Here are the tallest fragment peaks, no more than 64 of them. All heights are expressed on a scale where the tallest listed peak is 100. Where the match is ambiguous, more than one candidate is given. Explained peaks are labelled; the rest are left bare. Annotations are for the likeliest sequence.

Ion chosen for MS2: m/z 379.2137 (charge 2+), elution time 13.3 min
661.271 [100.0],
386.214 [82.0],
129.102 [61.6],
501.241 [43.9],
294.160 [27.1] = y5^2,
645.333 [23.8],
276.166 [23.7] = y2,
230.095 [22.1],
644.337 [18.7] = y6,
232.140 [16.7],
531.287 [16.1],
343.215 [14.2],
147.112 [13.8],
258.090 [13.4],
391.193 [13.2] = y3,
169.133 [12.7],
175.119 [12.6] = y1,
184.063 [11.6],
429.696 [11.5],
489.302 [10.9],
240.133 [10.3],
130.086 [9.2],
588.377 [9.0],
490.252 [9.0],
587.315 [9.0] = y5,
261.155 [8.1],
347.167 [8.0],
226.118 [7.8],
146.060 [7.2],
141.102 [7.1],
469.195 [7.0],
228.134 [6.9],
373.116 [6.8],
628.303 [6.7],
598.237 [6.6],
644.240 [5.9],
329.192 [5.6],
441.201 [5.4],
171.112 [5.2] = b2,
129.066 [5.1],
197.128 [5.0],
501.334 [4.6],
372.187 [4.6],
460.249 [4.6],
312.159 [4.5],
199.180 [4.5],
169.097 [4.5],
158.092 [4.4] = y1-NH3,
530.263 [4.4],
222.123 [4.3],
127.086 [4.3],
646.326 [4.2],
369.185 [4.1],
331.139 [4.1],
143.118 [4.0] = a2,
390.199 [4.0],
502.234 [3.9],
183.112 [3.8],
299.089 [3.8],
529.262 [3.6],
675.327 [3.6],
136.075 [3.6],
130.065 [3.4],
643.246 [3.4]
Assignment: LGPVDTR (0.99)
Modifications: none
Theoretical neutral mass: 756.4130 Da
Precursor mass error: -0.2 ppm
Matched intensity: 15%
Bonds covered: 5 of 6
Precursor neutral mass: 756.413 Da
Termini: one end was not made by the enzyme
Order not shown by the fragments: P3-V4

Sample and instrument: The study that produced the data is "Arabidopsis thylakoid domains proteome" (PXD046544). The sample originates from Arabidopsis thaliana. Experimental condition: strain: Col-0; genotype: wild type; material: thylakoid stroma lamellae fraction. Digestion: trypsin. Spectra were acquired by HCD fragmentation; the instrument was Q Exactive.